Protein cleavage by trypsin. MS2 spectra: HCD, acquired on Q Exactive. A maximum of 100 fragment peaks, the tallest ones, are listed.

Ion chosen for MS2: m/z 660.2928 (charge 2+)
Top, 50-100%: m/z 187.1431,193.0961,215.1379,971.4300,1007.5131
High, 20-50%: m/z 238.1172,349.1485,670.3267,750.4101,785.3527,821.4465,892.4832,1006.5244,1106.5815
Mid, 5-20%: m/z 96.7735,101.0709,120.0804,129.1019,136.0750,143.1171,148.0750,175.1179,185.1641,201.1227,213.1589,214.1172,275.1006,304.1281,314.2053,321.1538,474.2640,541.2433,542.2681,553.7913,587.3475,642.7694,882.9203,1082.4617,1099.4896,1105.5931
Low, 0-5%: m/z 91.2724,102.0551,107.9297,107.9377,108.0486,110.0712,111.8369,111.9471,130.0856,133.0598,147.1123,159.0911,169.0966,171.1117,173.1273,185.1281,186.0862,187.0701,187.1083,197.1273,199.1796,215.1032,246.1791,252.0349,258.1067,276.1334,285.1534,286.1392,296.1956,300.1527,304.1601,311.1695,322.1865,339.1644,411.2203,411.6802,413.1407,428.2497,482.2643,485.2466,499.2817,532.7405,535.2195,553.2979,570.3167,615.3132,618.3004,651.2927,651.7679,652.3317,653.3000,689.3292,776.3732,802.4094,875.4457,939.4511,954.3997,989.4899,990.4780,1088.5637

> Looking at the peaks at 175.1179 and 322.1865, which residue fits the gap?
The gap equals 147.0686 and corresponds to phenylalanine (F), which has a residue mass of 147.0684.

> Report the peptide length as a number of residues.
9 residues.

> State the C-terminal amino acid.
R, arginine.

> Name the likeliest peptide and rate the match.
[Carbamidomethyl]-YQWDQGYFR 90%

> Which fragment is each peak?
101.0709 [imm Q], 120.0804 [imm F], 136.0750 [imm Y], 159.0911 [imm W], 175.1179 [y1], 193.0961 [a1], 321.1538 [a2], 322.1865 [y2], 349.1485 [b2], 485.2466 [y3], 541.2433 [y8-H2O²⁺], 542.2681 [y4], 653.3000 [y5-NH3], 670.3267 [y5], 785.3527 [y6], 954.3997 [y7-NH3], 971.4300 [y7], 1082.4617 [y8-NH3], 1099.4896 [y8]

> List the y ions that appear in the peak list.
y1, y2, y3, y4, y5, y6, y7 and y8.

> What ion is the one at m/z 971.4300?
Assignment for m/z 971.4300: y7, i.e. the last 7 residues (WDQGYFR), charge 1+.

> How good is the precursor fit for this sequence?
That is an error of -1.5 ppm, since the calculated m/z is 660.2938.

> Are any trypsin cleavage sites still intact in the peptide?
There are none.